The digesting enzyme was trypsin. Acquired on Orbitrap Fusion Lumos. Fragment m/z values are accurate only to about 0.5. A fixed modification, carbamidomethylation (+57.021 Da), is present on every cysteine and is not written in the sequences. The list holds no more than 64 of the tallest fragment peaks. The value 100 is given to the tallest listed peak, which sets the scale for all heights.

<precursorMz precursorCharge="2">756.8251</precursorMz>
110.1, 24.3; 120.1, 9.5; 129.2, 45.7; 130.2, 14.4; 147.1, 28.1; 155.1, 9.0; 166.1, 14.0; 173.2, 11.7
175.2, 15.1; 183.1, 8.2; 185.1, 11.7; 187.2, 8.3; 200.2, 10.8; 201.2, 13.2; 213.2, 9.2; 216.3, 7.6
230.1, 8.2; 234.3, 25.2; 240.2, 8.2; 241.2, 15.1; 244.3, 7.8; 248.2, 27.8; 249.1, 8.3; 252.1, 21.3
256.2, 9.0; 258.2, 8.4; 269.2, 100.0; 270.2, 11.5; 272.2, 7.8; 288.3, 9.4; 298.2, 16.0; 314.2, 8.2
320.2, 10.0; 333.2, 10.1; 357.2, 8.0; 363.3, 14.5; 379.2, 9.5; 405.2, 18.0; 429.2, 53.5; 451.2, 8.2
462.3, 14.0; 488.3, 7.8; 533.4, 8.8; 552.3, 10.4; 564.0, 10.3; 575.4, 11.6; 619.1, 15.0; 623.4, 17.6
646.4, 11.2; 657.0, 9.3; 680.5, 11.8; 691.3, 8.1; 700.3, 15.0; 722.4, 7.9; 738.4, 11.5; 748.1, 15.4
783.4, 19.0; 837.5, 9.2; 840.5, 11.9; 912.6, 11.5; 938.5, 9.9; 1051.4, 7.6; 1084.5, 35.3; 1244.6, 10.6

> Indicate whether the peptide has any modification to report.
No, nothing to report.

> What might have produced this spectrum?
MHCPFCFAVDTK [0.99]

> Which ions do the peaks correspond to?
110.1 (imm. H), 120.1 (imm. F), 129.2 (y(1)-H2O), 147.1 (y(1)), 241.2 (a(2)), 248.2 (y(2)), 269.2 (b(2)), 363.3 (y(3)), 429.2 (b(3)), 462.3 (y(4)), 533.4 (y(5)), 680.5 (y(6)), 691.3 (y(11)^2+), 748.1 (precursor-H2O^2+), 840.5 (y(7)), 1051.4 (b(8)), 1084.5 (y(9)), 1244.6 (y(10))

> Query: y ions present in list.
y1, y2, y3, y4, y5, y6, y7, y9, y10 and y11.